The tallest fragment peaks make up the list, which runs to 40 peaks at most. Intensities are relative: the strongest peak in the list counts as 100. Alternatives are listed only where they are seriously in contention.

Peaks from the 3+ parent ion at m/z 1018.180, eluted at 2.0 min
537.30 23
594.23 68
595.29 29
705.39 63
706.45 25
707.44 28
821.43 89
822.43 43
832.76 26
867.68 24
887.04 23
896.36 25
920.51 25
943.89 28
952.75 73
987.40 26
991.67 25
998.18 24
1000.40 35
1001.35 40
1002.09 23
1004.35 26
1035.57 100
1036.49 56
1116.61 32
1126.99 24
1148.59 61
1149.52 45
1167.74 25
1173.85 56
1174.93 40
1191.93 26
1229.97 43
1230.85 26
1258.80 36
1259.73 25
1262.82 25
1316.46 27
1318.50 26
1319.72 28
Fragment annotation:
1035.57  y9
821.43  y7
952.75  b17^2
594.23  y5
1148.59  y10
1036.49  y9 isotope
1149.52  y10 isotope
1229.97  b22^2
822.43  y7 isotope
595.29  y5 isotope
707.44  y6
1318.50  y12
896.36  b16^2
920.51  y8
991.67  b9
867.68  b15^2
537.30  y4
887.04  b16-H2O^2
ID: ISLIHVDVNYSDLYTGLIDVNLGDM(ox)QK as its M+1 isotope (0.50) / ISLIHVDVN(deam)YSDLYTGLIDVNLGDM(ox)QK (0.15)

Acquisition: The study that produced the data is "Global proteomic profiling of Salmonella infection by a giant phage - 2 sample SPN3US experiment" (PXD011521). The digest was prepared with trypsin. Instrument: LTQ Orbitrap Velos. MS2 resolution: low (0.5 m/z tolerance).